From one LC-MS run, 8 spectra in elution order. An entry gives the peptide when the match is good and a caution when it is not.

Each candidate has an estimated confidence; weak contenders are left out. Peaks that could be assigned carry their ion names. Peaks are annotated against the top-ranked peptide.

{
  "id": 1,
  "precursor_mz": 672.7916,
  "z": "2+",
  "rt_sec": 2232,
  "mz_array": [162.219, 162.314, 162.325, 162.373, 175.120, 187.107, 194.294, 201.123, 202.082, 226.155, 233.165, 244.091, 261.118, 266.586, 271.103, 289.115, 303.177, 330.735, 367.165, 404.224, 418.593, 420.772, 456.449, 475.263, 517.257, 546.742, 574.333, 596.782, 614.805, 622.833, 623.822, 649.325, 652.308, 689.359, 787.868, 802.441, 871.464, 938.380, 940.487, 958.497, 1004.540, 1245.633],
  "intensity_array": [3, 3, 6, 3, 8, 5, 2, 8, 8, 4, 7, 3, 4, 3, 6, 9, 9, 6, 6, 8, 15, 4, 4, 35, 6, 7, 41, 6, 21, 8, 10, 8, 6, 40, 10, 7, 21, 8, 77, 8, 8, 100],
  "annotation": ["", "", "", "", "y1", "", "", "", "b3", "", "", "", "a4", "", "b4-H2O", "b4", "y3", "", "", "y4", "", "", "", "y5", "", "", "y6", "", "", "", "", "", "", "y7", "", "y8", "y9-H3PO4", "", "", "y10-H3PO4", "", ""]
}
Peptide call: SGGSSS[+79.9663]LDVATGAR
ID confidence: highly likely, 90%
Could also be: SGGSS[+79.9663]SLDVATGAR (less likely, 5%)
The doubt is over which residue is modified.

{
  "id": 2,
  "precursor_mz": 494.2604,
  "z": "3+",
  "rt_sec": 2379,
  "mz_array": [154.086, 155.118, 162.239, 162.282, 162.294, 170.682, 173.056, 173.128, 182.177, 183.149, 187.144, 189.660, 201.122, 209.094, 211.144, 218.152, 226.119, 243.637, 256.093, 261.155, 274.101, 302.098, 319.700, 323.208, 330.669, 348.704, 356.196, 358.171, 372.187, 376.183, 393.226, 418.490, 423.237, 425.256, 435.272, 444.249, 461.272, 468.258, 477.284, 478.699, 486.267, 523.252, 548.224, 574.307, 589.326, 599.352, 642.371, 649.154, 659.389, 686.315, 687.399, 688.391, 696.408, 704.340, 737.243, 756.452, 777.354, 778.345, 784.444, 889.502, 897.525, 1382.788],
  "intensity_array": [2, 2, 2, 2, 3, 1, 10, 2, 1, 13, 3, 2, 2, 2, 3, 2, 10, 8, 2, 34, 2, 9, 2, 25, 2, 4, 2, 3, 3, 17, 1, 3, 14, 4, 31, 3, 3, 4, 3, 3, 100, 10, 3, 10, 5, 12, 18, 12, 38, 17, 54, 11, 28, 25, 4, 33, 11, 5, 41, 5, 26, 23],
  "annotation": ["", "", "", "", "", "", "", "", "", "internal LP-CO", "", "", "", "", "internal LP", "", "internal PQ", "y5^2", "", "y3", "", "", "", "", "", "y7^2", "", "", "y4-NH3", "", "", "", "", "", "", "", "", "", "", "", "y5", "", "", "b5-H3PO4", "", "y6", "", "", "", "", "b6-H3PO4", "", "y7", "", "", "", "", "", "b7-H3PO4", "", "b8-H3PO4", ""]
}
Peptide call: GKRYS[+79.9663]LPLPQGGK
ID confidence: highly likely, 90%

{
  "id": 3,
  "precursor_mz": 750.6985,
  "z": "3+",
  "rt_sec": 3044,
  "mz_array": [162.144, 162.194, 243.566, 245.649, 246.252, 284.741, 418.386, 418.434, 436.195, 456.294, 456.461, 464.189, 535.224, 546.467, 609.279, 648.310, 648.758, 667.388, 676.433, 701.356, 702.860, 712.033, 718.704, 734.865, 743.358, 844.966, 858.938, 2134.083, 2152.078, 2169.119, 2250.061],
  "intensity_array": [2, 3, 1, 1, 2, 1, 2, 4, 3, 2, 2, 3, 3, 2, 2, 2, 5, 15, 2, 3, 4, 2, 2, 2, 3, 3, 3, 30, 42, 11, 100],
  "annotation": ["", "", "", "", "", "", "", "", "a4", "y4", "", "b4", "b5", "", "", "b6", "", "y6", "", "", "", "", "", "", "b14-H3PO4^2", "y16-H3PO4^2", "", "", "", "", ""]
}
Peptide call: [-17.0265]-QSQHALLRPSNNSS[+79.9663]PNPAIR
ID confidence: more likely than not, 70%
Could also be: [-17.0265]-QSQHALLRPSNNS[+79.9663]SPNPAIR (less likely, 10%); [-17.0265]-QSQHALLRPS[+79.9663]NNSSPNPAIR (less likely, 5%)
The doubt is over which residue is modified.

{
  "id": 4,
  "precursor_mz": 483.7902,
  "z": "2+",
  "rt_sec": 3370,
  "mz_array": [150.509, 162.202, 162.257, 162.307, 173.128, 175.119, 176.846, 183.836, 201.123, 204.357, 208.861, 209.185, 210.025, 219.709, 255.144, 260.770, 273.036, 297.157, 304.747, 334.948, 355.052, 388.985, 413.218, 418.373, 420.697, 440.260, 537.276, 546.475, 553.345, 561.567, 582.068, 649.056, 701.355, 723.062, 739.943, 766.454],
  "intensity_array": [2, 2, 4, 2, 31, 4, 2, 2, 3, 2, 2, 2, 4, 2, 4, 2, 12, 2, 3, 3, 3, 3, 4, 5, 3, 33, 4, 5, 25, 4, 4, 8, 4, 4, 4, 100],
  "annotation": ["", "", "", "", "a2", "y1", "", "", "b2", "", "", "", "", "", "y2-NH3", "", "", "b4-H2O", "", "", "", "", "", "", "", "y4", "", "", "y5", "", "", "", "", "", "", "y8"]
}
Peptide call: SLGGVIPAPR
ID confidence: highly likely, 90%

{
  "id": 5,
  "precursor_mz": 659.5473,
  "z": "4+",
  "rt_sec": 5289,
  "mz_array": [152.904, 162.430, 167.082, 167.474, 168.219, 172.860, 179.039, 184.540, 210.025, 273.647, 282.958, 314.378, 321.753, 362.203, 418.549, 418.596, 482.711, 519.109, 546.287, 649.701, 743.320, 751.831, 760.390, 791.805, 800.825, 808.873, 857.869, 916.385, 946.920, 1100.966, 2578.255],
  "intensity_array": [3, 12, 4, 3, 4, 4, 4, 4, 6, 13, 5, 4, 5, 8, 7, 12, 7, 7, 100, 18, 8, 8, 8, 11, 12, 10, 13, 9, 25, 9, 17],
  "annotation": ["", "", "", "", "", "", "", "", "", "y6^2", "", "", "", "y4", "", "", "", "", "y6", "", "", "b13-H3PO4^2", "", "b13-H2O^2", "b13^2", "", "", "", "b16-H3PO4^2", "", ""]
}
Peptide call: S[+79.9663]QSQHELDEHLSELYNVPSASGK
ID confidence: less likely, 25%
Could also be: SQS[+79.9663]QHELDEHLSELYNVPSASGK (less likely, 20%); SQSQHELDEHLS[+79.9663]ELYNVPSASGK (less likely, 10%)
The doubt is over which residue is modified.

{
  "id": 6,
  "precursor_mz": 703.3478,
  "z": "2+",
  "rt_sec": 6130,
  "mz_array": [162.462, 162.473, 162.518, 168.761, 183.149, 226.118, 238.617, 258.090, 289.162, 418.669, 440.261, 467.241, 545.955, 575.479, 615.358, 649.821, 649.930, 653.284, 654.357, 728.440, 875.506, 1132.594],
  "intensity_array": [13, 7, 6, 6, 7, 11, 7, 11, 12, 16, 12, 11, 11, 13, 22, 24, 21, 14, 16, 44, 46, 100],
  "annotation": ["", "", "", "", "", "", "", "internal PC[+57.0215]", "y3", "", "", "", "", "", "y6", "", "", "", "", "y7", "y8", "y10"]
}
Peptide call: GDTPC[+57.0215]FLLNVGGR
ID confidence: highly likely, 90%

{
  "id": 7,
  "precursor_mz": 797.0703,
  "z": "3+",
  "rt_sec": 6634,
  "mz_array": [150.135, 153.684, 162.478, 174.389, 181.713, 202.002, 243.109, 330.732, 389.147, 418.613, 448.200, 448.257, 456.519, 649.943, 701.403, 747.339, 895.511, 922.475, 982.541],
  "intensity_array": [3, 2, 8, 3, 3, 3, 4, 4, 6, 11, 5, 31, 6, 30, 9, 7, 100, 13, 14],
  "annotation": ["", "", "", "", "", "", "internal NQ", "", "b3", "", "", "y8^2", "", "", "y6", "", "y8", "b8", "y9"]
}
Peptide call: LC[+57.0215]DVAHLLENQNSPPPIC[+57.0215]LAK
ID confidence: highly likely, 90%

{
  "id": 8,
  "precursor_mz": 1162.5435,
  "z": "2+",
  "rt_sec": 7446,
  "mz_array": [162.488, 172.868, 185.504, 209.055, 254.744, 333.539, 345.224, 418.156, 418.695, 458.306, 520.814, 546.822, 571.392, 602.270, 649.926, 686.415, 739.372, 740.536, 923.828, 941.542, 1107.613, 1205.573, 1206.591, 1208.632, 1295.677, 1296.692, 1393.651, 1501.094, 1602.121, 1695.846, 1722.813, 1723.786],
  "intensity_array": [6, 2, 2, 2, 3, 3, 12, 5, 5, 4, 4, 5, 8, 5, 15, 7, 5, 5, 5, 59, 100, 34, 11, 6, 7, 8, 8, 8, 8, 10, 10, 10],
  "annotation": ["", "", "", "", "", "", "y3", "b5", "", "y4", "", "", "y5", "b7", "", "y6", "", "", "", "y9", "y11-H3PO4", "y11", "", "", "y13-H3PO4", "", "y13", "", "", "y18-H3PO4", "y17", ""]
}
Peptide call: GDSSAIAGSNASTPS[+79.9663]PSADLLGLR
ID confidence: highly likely, 90%

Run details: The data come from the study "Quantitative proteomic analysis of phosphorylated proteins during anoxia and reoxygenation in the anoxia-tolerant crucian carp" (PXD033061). Biological source: Carassius carassius. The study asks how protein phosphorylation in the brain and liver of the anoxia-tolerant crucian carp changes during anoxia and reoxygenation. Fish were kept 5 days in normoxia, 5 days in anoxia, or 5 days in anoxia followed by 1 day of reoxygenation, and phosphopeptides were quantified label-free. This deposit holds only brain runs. Digestion: trypsin. Acquisition was done on Q Exactive.